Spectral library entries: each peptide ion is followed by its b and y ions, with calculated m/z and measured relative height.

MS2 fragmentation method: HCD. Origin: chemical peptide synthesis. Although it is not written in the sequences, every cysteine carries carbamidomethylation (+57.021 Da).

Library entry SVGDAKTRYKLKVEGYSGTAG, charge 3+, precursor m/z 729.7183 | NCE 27
147.076   515 y2,
187.108   430 b2,
553.801   183 b10(2+),
723.925   140 b13(2+),
788.446   139 b14(2+),
898.489   402 b16(2+),
914.999   203 y17(2+),
942.005   560 b17(2+),
970.515   519 b18(2+),
1001.024   873 y19(2+),
1021.039   1000 b19(2+)

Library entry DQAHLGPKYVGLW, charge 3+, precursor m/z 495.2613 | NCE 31
205.097   1000 y1,
244.093   221 b2,
315.130   44 b3,
318.181   66 y2,
375.203   8 y3,
452.189   252 b4,
474.271   9 y4,
505.756   99 b9(2+),
555.291   49 b10(2+),
565.273   272 b5,
583.801   144 b11(2+),
620.846   14 y11(2+),
622.294   220 b6,
640.343   108 b12(2+),
719.347   31 b7,
847.442   103 b8,
1010.505   22 b9,
1109.574   17 b10,
1166.595   46 b11

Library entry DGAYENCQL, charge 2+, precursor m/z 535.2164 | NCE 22
132.102   598 y1,
173.056   386 b2,
244.093   1000 b3,
260.160   312 y2,
407.156   461 b4,
420.191   349 y3,
534.234   414 y4,
536.199   402 b5,
650.242   162 b6,
810.272   314 b7,
826.340   184 y6,
938.331   350 b8

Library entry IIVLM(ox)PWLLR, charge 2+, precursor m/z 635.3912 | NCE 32
175.119   73 y1,
227.175   666 b2,
288.203   34 y2,
326.244   264 b3,
342.713   38 y5(2+),
401.287   35 y3,
416.231   87 y6(2+),
439.328   47 b4,
472.773   30 y7(2+),
522.307   10 y8(2+),
578.849   5 y9(2+),
586.363   15 b5,
587.366   34 y4,
683.416   6 b6,
684.419   1000 y5,
831.455   303 y6,
869.495   5 b7,
944.539   314 y7,
1043.607   404 y8,
1156.691   31 y9

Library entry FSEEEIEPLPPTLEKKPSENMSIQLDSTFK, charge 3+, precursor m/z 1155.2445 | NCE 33
147.113   72 y1,
235.108   146 b2,
294.181   179 y2,
364.150   145 b3,
395.229   90 y3,
482.261   409 y4,
493.193   302 b4,
597.288   170 y5,
622.235   436 b5,
710.372   156 y6,
735.320   218 b6,
798.882   48 y14(2+),
838.430   206 y7,
862.930   51 y15(2+),
864.362   132 b7,
951.515   86 y8,
1038.547   100 y9,
1074.499   65 b9,
1147.091   144 y20(2+),
1169.587   65 y10,
1195.617   1000 y21(2+),
1252.159   80 y22(2+),
1283.630   59 y11,
1300.686   288 y23(2+),
1365.207   118 y24(2+),
1596.757   323 y14,
1724.852   93 y15

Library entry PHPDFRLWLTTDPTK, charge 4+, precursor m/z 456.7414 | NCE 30
147.113   143 y1,
173.110   73 y3(2+),
235.119   1000 b2,
248.160   151 y2,
281.148   14 y5(2+),
331.671   12 y6(2+),
345.213   858 y3,
350.515   54 b8(3+),
375.688   24 b6(2+),
421.893   9 b10(3+),
432.230   59 b7(2+),
447.199   106 b4,
460.240   175 y4,
525.269   301 b8(2+),
526.268   50 b13(3+),
561.288   309 y5,
581.811   191 b9(2+),
632.335   26 b10(2+),
662.336   206 y6,
682.859   10 b11(2+),
863.452   21 b7,
1049.532   11 b8

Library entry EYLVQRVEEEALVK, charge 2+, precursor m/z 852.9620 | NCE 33
147.113   651 y1,
246.181   691 y2,
293.113   283 b2,
359.265   177 y3,
406.197   177 b3,
430.302   182 y4,
505.266   66 b4,
559.345   77 y5,
573.793   166 b9(2+),
638.314   569 b10(2+),
673.833   279 b11(2+),
688.388   43 y6,
706.909   68 y12(2+),
730.375   45 b12(2+),
788.441   155 y13(2+),
789.425   99 b6,
817.430   46 y7,
888.494   135 b7,
916.499   45 y8,
1017.536   214 b8,
1072.600   52 y9,
1146.579   237 b9,
1200.658   77 y10,
1275.622   369 b10,
1299.727   62 y11,
1346.659   1000 b11,
1412.811   36 y12,
1459.743   892 b12,
1558.811   368 b13

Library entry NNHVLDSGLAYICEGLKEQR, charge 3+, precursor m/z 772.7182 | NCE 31
175.119   284 y1,
229.093   69 b2,
303.178   351 y2,
366.152   388 b3,
432.220   65 y3,
465.220   326 b4,
475.738   72 b9(2+),
510.251   327 y8(2+),
511.257   186 b10(2+),
560.315   210 y4,
566.793   89 y9(2+),
578.305   60 b5,
648.324   169 y10(2+),
683.843   190 y11(2+),
730.421   383 y6,
740.385   95 y12(2+),
812.412   285 y14(2+),
837.385   305 b8,
859.463   359 y7,
869.925   334 y15(2+),
926.467   857 y16(2+),
976.001   307 y17(2+),
1019.494   1000 y8,
1021.506   474 b10,
1044.531   184 y18(2+),
1132.578   448 y9,
1184.569   169 b11,
1295.641   237 y10,
1366.678   184 y11

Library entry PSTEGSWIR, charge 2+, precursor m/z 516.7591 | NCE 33
175.119   201 y1,
185.092   434 b2,
286.140   74 b3,
288.203   59 y2,
374.193   9 y6(2+),
415.182   93 b4,
424.717   21 y7(2+),
468.233   14 y8(2+),
474.282   56 y3,
561.314   98 y4,
618.336   610 y5,
745.315   16 b7,
747.378   365 y6,
848.426   714 y7,
858.399   28 b8,
935.458   1000 y8

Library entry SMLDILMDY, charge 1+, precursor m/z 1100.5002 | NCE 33
182.081   30 y1,
219.080   697 b2,
297.108   110 y2,
332.164   265 b3,
428.149   34 y3,
447.191   1000 b4,
560.275   296 b5,
673.359   58 b6

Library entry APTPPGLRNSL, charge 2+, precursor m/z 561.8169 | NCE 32
132.102   5 y1,
169.097   154 b2,
219.134   4 y2,
270.145   94 b3,
333.177   1 y3,
367.198   9 b4,
378.722   159 y7(2+),
427.248   1000 y8(2+),
452.754   1 b9(2+),
464.250   1 b5,
477.772   19 y9(2+),
489.278   9 y4,
496.270   4 b10(2+),
526.298   19 y10(2+),
602.362   7 y5,
634.356   1 b7,
659.383   59 y6,
756.436   354 y7,
790.457   1 b8,
853.489   374 y8,
904.500   1 b9,
954.537   129 y9,
1051.589   8 y10

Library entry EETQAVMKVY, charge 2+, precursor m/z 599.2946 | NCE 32
182.081   1000 y1,
259.092   634 b2,
281.150   385 y2,
320.180   42 y5(2+),
360.140   94 b3,
409.245   681 y3,
419.728   12 y7(2+),
470.252   34 y8(2+),
488.199   55 b4,
508.758   8 b9(2+),
540.285   495 y4,
559.236   235 b5,
639.353   224 y5,
658.304   162 b6,
710.391   335 y6,
789.345   47 b7,
838.449   55 y7,
917.440   19 b8,
939.497   105 y8,
1016.508   77 b9,
1068.539   7 y9

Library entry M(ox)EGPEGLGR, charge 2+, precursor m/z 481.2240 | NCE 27
175.119   27 y1,
232.140   156 y2,
277.085   413 b2,
314.674   97 y6(2+),
334.107   175 b3,
343.185   79 y7(2+),
345.224   43 y3,
402.246   241 y4,
407.706   9 y8(2+),
531.289   53 y5,
560.202   28 b5,
617.224   3 b6,
628.341   508 y6,
685.363   1000 y7,
730.308   15 b7,
814.405   144 y8

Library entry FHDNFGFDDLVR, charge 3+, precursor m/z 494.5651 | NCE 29
175.119   142 y1,
194.139   4 y3(2+),
251.653   9 y4(2+),
257.606   7 b4(2+),
274.187   183 y2,
285.135   119 b2,
309.166   13 y5(2+),
331.140   19 b5(2+),
359.651   52 b6(2+),
382.701   46 y6(2+),
387.271   333 y3,
400.162   58 b3,
433.185   4 b7(2+),
502.298   520 y4,
514.204   268 b4,
617.325   1000 y5,
661.273   93 b5,
718.294   515 b6,
764.394   295 y6,
821.415   158 y7,
865.363   48 b7,
980.390   8 b8,
1095.417   30 b9